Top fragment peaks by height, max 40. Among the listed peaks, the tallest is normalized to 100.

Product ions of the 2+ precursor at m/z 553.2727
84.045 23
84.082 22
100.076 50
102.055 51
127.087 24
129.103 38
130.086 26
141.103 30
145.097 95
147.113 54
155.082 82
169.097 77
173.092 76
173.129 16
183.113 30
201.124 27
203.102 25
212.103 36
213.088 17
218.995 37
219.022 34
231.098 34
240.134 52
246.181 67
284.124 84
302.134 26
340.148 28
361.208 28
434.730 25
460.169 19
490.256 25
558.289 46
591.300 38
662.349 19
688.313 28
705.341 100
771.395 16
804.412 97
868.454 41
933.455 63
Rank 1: ATEVNTEDVK [0.99]
Calculated monoisotopic mass: 1104.5299 Da
Precursor mass error: +0.9 ppm
Matched intensity: 66%
Cleavages seen: 8 of 9
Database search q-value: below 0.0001
Protein: RuvB-like helicase 2 (rept, Q9V3K3)
Position in protein: 414-423
Protein's organism: Drosophila melanogaster
Neutral mass: 1104.531 Da
Order not shown by the fragments: A1-T2
Assignments: y6 705.34 | y7 804.41 | a2 145.10 | b3-18 284.12 | b2-18 155.08 | b2 173.09 | y2 246.18 | y8 933.46 | y1 147.11 | E immonium 102.06 | y1-18 129.10 | y5 591.30 | TE internal 231.10 | y3 361.21 | y6-17 688.31 | b3 302.13 | y1-17 130.09 | TE-28 internal 203.10 | y4 490.26 | E-18 immonium 84.05 | K-17 immonium 84.08 | NTED internal 460.17 | TE-18 internal 213.09

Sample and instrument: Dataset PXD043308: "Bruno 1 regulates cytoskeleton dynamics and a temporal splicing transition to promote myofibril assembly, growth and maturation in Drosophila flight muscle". The sample derives from Drosophila melanogaster. Sample details: material: flight muscle. Cleavage enzyme: trypsin. Spectra were acquired by HCD fragmentation; the instrument was Q Exactive HF.